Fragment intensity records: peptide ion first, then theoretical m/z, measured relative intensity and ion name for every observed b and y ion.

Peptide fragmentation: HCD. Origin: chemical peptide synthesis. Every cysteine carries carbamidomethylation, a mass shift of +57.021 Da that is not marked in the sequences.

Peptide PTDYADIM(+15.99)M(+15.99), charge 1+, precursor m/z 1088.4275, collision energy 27
166.053 4 y1
199.108 5 b2
313.089 41 y2
314.135 18 b3
426.173 15 y3
477.198 23 b4
541.200 9 y4
548.235 30 b5
612.237 9 y5
663.262 100 b6
776.346 38 b7
890.327 2 y7
923.382 15 b8

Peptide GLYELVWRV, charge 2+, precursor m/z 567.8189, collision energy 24
118.086 3 y1
171.113 19 b2
274.187 25 y2
334.176 30 b3
460.267 79 y3
463.219 32 b4
482.766 60 y7^2
509.279 38 b8^2
559.335 100 y4
576.303 29 b5
672.419 90 y5
675.371 24 b6
801.462 74 y6
861.451 7 b7
964.525 52 y7
1017.552 5 b8

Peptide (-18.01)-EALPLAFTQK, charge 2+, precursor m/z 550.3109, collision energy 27
147.113 2 y1
275.171 1 y2
296.160 3 b3
376.219 6 y3
393.213 9 b4
402.734 100 y7^2
459.276 4 y8^2
506.297 7 b5
523.287 12 y4
577.334 4 b6
594.325 22 y5
707.409 8 y6
804.461 24 y7